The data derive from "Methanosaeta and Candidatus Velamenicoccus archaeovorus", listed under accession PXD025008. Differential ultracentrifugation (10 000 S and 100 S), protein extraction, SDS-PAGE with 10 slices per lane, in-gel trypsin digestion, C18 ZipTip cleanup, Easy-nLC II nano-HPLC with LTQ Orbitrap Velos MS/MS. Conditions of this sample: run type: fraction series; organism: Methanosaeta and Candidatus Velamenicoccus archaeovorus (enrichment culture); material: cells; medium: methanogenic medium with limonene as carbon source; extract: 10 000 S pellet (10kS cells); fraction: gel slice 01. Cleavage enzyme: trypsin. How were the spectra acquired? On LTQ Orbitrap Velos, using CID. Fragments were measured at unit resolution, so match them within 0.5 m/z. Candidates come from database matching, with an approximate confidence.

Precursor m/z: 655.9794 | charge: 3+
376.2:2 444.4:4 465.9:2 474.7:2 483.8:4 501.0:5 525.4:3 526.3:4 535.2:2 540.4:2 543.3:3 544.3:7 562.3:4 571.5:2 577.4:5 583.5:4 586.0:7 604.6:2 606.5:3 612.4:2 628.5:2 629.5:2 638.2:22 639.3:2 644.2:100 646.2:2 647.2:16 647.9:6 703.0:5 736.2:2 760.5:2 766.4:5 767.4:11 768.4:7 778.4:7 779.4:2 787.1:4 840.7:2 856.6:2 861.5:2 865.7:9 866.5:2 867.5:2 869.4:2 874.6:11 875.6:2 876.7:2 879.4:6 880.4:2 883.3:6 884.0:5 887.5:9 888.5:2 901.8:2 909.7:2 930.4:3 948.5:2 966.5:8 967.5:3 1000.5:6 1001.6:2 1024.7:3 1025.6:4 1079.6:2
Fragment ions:
  562.3 y4
  778.4 y6 +DT
  966.5 y8 +ST
  483.8 y8++
  1079.6 y9 +I
  540.4 y9++
  887.5 b7
  1000.5 b8 +I
  501.0 b8++
  703.0 b12++
  874.6 y14-H2O++
  779.4 y6 isotope
  888.5 b7 isotope
  967.5 y8 isotope
  1001.6 b8 isotope
Best hit: TVFM[Oxidation]TYQISTDTWTQK (confidence 99%)
Modifications: oxidation on M4
Calculated monoisotopic mass: 1964.9190 Da
Matched intensity: 20%
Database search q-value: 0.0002
Order taken from the database: T1-Q7, S9-T10, D11-T12, W13-K16